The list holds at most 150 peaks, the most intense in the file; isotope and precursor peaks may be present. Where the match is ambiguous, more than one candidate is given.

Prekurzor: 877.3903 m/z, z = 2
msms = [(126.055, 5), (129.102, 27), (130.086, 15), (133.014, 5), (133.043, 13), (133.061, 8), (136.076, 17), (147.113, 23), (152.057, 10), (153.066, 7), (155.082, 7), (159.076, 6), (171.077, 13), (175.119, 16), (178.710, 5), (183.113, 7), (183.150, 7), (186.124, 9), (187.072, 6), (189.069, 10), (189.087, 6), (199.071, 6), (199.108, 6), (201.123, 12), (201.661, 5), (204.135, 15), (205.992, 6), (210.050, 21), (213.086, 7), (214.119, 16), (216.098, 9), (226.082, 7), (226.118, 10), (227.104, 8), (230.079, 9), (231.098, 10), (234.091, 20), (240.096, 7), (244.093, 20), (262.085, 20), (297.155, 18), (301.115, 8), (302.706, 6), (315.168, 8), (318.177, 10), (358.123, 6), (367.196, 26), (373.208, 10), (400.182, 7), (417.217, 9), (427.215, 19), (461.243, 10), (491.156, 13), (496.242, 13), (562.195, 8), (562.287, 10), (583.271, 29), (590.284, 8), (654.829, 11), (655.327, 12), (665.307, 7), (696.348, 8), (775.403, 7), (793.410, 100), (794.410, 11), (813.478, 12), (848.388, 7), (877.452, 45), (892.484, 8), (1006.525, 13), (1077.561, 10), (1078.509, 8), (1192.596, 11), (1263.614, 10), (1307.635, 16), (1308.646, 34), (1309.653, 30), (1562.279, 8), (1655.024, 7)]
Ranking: {"C(cam)TNDADANVPISEYGK": 0.99}
Theoretical neutral mass: 1752.7625 Da | Precursor error: +2.0 ppm | Bond coverage: 13 of 15 | Observed mass: 1752.766 Da
Peak assignments: y1 at 147.113; y2 at 204.135; y3 at 367.196; y4 at 496.242; y5 at 583.271; y6 at 696.348; y7 at 793.410; y8 at 892.484; y9 at 1006.525; y10 at 1077.561; y11 at 1192.596; y12 at 1263.614; b2 at 262.085; b4 at 491.156; b5 at 562.195; y1-H2O at 129.102; y1-NH3 at 130.086; y2-H2O at 186.124; y7-H2O at 775.403; b3-H2O at 358.123; a1 at 133.043; a2 at 234.091; int(DA-CO) at 159.076; int(IS-H2O) at 183.113; int(DA) at 187.072; int(IS) at 201.123; int(NV) at 214.119; int(TN) at 216.098; int(ND) at 230.079; int(NDA) at 301.115; int(DANV) at 400.182; int(PISEY) at 590.284; imm(Y) at 136.076; y7 M+1 at 794.410

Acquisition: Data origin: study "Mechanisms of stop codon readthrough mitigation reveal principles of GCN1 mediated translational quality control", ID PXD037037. Organisms in this study: Caenorhabditis elegans and Homo sapiens. Enzyme used for proteolysis: trypsin. Acquisition: HCD on Q Exactive HF.